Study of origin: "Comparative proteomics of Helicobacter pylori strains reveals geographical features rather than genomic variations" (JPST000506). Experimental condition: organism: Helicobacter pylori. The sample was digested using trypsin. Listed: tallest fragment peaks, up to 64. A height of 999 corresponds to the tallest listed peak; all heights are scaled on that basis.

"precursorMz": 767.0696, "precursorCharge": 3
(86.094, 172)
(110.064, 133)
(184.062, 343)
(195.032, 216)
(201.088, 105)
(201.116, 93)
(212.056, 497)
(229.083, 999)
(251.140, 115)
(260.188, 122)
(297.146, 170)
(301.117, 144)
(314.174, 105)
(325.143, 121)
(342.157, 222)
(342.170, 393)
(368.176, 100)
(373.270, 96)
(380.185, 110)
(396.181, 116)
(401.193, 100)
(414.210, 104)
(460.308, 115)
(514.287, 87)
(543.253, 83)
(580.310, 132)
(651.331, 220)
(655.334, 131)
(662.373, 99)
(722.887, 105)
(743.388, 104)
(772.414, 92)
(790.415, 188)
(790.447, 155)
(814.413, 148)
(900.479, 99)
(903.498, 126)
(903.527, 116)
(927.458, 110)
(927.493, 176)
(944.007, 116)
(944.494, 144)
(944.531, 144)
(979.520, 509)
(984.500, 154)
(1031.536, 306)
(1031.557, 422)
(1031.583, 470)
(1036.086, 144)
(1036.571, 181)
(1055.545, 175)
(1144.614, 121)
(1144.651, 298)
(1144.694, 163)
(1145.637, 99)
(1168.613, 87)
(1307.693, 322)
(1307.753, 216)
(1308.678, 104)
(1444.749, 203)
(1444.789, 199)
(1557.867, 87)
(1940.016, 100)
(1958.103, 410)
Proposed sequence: NNIASLELHYLGAIENSSLLK, probability 0.99
Mods: none | Elemental formula: C102H167N27O33 | Mass error: -15.2 ppm | Share of listed intensity explained: 34% | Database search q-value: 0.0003 | Taxon: Helicobacter pylori | Measured neutral mass: 2298.187 Da
Annotated peaks:
  86.094 immonium L/I
  325.143 b3-NH3
  342.170 b3
  396.181 b4-NH3
  414.210 internal-LHY
  460.308 y4
  543.253 internal-ELHY
  722.887 y13²⁺
  772.414 y7-H2O
  790.415 y7
  900.479 y16²⁺
  903.527 y8
  944.007 y17²⁺
  979.520 y18²⁺
  1031.583 y10
  1036.086 y19²⁺
  1144.651 y11
  1307.693 b12-H2O
  1308.678 b12-NH3
  1444.789 y13
  1557.867 y14
  1940.016 y18-H2O